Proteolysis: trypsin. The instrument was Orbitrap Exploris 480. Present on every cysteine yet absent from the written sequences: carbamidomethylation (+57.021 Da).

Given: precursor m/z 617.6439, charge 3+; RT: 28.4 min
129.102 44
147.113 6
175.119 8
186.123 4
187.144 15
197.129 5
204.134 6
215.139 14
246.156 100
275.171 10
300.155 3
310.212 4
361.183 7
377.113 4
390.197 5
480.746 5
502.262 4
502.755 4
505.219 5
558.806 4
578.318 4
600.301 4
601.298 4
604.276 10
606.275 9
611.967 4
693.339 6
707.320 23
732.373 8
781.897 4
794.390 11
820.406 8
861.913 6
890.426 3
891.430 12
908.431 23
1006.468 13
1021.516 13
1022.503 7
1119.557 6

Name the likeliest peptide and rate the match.
KCSEVKIDAITTDDAGK, very high

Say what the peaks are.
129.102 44 y1-H2O
147.113 6 y1
175.119 8 ?
186.123 4 y2-H2O
187.144 15 ?
197.129 5 ?
204.134 6 y2
215.139 14 ?
246.156 100 ?
275.171 10 y3
300.155 3 IDA internal
310.212 4 ?
361.183 7 ?
377.113 4 CSE internal
390.197 5 y4
480.746 5 b8 2+
502.262 4 ?
502.755 4 ?
505.219 5 y5
558.806 4 ?
578.318 4 ?
600.301 4 ?
601.298 4 ?
604.276 10 b5
606.275 9 y6
611.967 4 p-NH3 3+
693.339 6 ?
707.320 23 y7
732.373 8 b6
781.897 4 y15 2+
794.390 11 ?
820.406 8 y8
861.913 6 y16 2+
890.426 3 ?
891.430 12 y9
908.431 23 ?
1006.468 13 y10
1021.516 13 ?
1022.503 7 ?
1119.557 6 y11